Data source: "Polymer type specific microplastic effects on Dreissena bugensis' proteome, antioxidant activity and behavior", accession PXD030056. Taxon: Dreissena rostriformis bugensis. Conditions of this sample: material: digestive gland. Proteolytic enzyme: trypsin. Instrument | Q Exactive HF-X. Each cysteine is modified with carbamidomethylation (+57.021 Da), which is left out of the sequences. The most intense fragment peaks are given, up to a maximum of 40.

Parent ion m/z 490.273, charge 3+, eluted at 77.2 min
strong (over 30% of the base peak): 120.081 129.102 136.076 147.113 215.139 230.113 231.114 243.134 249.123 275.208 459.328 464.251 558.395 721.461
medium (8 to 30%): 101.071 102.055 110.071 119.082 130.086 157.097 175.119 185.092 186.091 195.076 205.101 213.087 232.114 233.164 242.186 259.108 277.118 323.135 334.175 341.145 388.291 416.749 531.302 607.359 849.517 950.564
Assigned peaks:
y1-H2O	129.102
immonium F	120.081
immonium Y	136.076
y4	459.328
y6	721.461
a2	249.123
y5	558.395
y2	275.208
y1	147.113
int IE	243.134
int TQ	230.113
int IE-CO	215.139
y3	388.291
y9-H2O^2	531.302
int YVA	334.175
y8	950.564
immonium Q	101.071
y1-NH3	130.086
a1	102.055
b2-H2O	259.108
int LK	242.186
b2	277.118
y7	849.517
y7-NH3^2	416.749
Candidates:
- EFIETQYVALKK: high
PTMs: none; Formula: C69H109N15O20; Explained intensity: 70%; Cleavages seen: 9 of 11; Source protein: NADH dehydrogenase [ubiquinone] 1 alpha subcomplex subunit 2 (DPMN_159578, A0A9D4EJY2); Measured neutral mass: 1467.797 Da; Order not shown by the fragments: E1-F2, I3-E4